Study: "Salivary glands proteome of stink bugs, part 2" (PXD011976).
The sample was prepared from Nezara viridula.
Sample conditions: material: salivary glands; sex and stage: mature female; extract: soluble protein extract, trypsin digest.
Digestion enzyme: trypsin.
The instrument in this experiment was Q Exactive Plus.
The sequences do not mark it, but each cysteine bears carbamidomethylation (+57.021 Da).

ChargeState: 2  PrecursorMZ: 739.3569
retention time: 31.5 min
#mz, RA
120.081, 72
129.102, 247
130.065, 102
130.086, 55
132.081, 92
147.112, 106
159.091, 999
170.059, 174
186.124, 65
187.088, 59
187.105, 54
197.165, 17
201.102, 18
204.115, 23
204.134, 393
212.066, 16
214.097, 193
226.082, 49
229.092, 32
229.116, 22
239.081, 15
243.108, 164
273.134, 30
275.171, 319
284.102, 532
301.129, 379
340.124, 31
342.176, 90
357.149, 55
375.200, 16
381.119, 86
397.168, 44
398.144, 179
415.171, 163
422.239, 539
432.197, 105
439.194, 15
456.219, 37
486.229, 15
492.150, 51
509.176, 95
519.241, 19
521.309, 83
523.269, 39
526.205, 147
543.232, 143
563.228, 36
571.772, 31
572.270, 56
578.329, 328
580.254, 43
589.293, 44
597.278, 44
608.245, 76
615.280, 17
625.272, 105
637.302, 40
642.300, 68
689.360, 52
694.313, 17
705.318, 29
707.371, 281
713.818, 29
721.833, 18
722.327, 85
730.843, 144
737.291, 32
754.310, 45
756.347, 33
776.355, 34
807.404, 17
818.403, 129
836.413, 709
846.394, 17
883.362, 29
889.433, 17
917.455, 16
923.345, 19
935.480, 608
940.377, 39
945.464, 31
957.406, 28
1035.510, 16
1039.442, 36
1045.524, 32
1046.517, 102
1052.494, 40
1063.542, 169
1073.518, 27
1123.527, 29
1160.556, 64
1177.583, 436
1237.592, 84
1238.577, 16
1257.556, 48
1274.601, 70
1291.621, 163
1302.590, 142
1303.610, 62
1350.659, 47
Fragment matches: 147.112 y1+ +K, 204.134 y2+ +G, 275.171 y3+ +A, 422.239 y4+ +F, 521.309 y5+ +V, 578.329 y6+ +G, 707.371 y7+ +E, 836.413 y8+ +E, 935.480 y9+ +V, 1063.542 y10+ +Q, 1177.583 y11+ +N, 589.293 y11++, 1291.621 y12+ +N, 301.129 b2+ +WN, 415.171 b3+ +N, 543.232 b4+ +Q, 642.300 b5+ +V, 957.406 b8+ +EEG, 129.102 y1-H2O+, 130.086 y1-NH3+, 186.124 y2-H2O+, 187.105 y2-NH3+, 689.360 y7-H2O+, 818.403 y8-H2O+, 1045.524 y10-H2O+, 1046.517 y10-NH3+, 523.269 y10-H2O++, 1160.556 y11-NH3+, 284.102 b2-NH3+, 398.144 b3-NH3+, 526.205 b4-NH3+, 625.272 b5-NH3+, 754.310 b6-NH3+, 883.362 b7-NH3+, 940.377 b8-NH3+, 1039.442 b9-NH3+, 1257.556 b11-NH3+, 273.134 a2+, 730.843 p-NH3++, 229.092 internal NN, 229.116 internal VE, 243.108 internal NQ, 342.176 internal NQV, 357.149 internal NNQ, 375.200 internal GVFA, 456.219 internal NNQV, 120.081 imm. F, 159.091 imm. W
Likeliest peptide: WNNQVEEGVFAGK
Match probability: 0.99
Competing matches: -
Chemical formula: C66H96N18O21 | Theoretical neutral mass: 1476.6997 Da | Precursor mass error: -0.3 ppm | Bonds covered: 12 of 12 | Source protein: Cytochrome c oxidase subunit (NEZAVI_LOCUS7922, A0A9P0MM00) | Taxon: Nezara viridula | Measured neutral mass: 1476.699 Da